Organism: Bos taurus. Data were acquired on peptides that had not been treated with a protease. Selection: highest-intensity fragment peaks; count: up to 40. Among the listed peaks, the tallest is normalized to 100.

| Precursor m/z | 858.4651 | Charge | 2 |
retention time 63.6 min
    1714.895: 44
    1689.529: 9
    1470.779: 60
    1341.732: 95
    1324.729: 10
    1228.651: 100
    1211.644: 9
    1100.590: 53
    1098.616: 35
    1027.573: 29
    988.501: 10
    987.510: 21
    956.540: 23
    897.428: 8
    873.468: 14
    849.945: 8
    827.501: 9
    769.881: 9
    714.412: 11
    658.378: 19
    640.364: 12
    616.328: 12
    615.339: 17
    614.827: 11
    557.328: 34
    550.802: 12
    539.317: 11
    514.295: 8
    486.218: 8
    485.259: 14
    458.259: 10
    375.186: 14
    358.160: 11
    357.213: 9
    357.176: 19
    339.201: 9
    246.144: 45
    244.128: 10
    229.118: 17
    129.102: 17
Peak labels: 246.144 = y2 +NL, 375.186 = y3 +E, 616.328 = y5 +QL, 244.128 = b2 +DK, 357.213 = b3 +L, 458.259 = b4 +T, 557.328 = b5 +V, 658.378 = b6 +T, 873.468 = b8 +SQ, 987.510 = b9 +N, 1100.590 = b10 +L, 550.802 = b10 2+, 1228.651 = b11 +Q, 614.827 = b11 2+, 1341.732 = b12 +L, 1470.779 = b13 +E, 229.118 = y2-NH3, 357.176 = y3-H2O, 358.160 = y3-NH3, 339.201 = b3-H2O, 539.317 = b5-H2O, 640.364 = b6-H2O, 849.945 = precursor-NH3 2+
Proposed peptide: DKLTVTSQNLQLENL - 0.99
Modified residues: none; Formula: C73H126N20O27; Calculated mass: 1714.9101 Da; Explained intensity: 69%